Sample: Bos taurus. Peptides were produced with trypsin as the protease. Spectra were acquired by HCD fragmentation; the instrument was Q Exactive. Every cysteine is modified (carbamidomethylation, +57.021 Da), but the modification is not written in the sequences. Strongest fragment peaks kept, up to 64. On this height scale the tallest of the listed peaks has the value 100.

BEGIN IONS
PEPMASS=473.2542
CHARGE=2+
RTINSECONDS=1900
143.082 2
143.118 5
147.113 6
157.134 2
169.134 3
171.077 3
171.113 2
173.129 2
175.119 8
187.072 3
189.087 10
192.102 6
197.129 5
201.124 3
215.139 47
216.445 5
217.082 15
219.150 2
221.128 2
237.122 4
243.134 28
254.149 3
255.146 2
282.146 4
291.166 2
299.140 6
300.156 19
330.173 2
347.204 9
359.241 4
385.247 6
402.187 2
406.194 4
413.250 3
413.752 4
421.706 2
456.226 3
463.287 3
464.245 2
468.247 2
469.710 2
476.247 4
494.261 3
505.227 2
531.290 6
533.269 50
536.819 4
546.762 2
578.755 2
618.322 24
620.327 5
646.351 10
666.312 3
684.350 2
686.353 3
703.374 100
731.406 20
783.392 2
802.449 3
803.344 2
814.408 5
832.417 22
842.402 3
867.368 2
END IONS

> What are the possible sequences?
LEGIGEATR (confidence 0.99)

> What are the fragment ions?
- 143.118: int GI-CO
- 171.113: int GI
- 175.119: y1
- 187.072: int EG
- 215.139: a2
- 243.134: b2
- 282.146: b3-H2O
- 300.156: b3
- 347.204: y3
- 464.245: precursor-H2O^2+
- 476.247: y4
- 533.269: y5
- 646.351: y6
- 686.353: y7-NH3
- 703.374: y7
- 814.408: y8-H2O
- 832.417: y8

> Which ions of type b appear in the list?
b2 and b3.

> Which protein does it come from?
NADPH:adrenodoxin oxidoreductase, mitochondrial (FDXR, P08165), residues 334 to 342.

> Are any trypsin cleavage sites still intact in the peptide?
None present.

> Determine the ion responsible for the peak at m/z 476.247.
m/z 476.247 represents y4, namely the last 4 residues (EATR), charge 1+.